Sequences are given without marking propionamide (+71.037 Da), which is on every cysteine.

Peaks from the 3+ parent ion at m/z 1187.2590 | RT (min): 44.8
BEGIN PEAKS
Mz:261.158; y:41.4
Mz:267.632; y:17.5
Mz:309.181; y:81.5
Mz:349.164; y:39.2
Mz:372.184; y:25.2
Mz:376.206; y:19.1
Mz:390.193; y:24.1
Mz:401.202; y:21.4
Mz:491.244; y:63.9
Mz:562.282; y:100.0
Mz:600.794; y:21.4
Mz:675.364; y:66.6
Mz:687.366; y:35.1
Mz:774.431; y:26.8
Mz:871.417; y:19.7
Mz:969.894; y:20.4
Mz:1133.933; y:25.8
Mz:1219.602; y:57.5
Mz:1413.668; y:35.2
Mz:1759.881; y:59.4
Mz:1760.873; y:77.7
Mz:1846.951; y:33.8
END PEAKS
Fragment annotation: 261.158 [y2 +NK], 390.193 [y3 +E], 491.244 [y4 +T], 562.282 [y5 +A], 675.364 [y6 +L], 774.431 [y7 +V], 1219.602 [y11], 1759.881 [y16], 1846.951 [y17 +S], 401.202 [b4], 687.366 [b7 +SKA], 600.794 [b12 2+], 1413.668 [b15 +AAA], 372.184 [y3-H2O], 1760.873 [y16 M+1]
Assignment: ATEVSKAPEASEAAATQASPTTQLSETQVLATENK
Confidence in the match: good, 90%
Modified residues: none
Bonds covered: 13 of 34
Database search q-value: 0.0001
Protein match: Melanoma-associated antigen D1 (Maged2, Q9ER67)
Protein positions: 66-100
Taxon: Mus musculus
Precursor neutral mass: 3558.755 Da

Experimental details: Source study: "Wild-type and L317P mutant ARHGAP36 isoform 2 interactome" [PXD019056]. Organism(s): Mus musculus. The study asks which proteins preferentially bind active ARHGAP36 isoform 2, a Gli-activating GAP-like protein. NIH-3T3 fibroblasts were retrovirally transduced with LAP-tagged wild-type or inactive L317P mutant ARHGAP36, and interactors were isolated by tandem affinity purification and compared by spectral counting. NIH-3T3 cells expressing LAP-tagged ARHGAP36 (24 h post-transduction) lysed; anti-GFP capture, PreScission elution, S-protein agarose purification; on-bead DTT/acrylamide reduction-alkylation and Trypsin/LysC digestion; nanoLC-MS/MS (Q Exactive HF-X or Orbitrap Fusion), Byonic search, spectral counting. Sample details: strain: NIH-3T3; material: fibroblast cells; treatment: retroviral transduction of ARHGAP36-LAP; time: 24 hours after transduction; medium: DMEM with 10% calf serum; extract: LAP tandem affinity purification (anti-GFP and S-protein beads), on-bead digest. The peptides come from proteins digested with trypsin.